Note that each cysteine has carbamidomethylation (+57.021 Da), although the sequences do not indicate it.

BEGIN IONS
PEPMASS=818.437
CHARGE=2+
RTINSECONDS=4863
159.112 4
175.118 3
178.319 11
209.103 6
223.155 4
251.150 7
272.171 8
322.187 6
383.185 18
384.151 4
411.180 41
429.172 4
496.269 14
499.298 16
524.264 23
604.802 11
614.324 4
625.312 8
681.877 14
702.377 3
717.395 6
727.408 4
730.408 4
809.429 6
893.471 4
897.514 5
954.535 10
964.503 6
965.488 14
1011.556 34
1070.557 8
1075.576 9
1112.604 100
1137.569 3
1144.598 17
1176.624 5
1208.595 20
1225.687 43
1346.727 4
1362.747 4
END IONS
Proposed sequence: AMAHITGGGLLDNIPR
How sure: almost certain
Modified residues: none | Share of listed intensity explained: 75% | Backbone bonds with an ion: 12 of 15 | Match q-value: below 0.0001 | Observed mass: 1634.859 Da
Fragment assignments:
m/z 175.118: y1+
m/z 209.103: internal AH
m/z 223.155: internal HI-CO
m/z 251.150: internal HI
m/z 272.171: y2+
m/z 322.187: internal AHI
m/z 383.185: a4+
m/z 411.180: b4+
m/z 496.269: a5+
m/z 499.298: y4+
m/z 524.264: b5+
m/z 614.324: y5+
m/z 625.312: b6+
m/z 681.877: y13++
m/z 717.395: y14++
m/z 727.408: y6+
m/z 809.429: precursor-H2O++
m/z 897.514: y8+
m/z 954.535: y9+
m/z 1011.556: y10+
m/z 1112.604: y11+
m/z 1137.569: b12+
m/z 1225.687: y12+
m/z 1362.747: y13+

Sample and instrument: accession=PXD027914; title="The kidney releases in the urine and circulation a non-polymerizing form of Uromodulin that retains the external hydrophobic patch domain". Digestion protease: trypsin. Method used for fragmentation: HCD.